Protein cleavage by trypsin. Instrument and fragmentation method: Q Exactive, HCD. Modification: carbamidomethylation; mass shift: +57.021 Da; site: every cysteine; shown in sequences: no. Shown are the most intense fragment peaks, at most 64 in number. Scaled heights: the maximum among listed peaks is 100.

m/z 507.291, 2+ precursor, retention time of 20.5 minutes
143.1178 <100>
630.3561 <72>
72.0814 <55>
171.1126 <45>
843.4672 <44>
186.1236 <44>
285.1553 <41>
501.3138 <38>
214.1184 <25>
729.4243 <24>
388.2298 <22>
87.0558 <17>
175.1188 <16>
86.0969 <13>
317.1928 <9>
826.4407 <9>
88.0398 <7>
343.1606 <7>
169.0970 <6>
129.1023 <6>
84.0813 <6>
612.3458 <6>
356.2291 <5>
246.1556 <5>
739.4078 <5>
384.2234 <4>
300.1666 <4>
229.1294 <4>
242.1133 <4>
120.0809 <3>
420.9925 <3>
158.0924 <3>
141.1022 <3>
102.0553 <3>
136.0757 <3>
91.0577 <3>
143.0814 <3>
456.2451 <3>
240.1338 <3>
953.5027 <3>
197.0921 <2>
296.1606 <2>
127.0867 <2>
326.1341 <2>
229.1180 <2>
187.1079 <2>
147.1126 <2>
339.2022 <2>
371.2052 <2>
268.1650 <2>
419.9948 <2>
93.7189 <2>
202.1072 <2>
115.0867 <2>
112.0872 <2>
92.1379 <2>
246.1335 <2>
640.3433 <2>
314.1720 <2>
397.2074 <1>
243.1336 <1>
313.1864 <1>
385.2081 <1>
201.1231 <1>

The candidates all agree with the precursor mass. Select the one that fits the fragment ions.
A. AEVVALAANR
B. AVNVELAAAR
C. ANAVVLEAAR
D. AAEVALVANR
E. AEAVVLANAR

The answer is B, AVNVELAAAR. Series b and y, matched ions: 1 for A, 11 for B, 3 for C, 2 for D and 2 for E.

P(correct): 0.99
Labelled peaks: imm(V) at 72.0814, imm(L/I) at 86.0969, imm(N) at 87.0558, imm(E) at 102.0553, imm(R-17) at 112.0872, int(AA-28) at 115.0867, int(AA) at 143.0814, a2 at 143.1178, y1-17 at 158.0924, b2 at 171.1126, y1 at 175.1188, int(VN-28) at 186.1236, int(VE-28) at 201.1231, int(VN) at 214.1184, int(VE) at 229.1180, y2-17 at 229.1294, int(EL) at 243.1336, y2 at 246.1556, b3 at 285.1553, int(ELA-18) at 296.1606, y3-17 at 300.1666, int(VNV) at 313.1864, int(ELA) at 314.1720, y3 at 317.1928, int(NVE) at 343.1606, a4 at 356.2291, y4-17 at 371.2052, b4 at 384.2234, int(ELAA) at 385.2081, y4 at 388.2298, int(NVEL) at 456.2451, y5 at 501.3138, y6-18 at 612.3458, y6 at 630.3561, y7 at 729.4243, y8-17 at 826.4407, y8 at 843.4672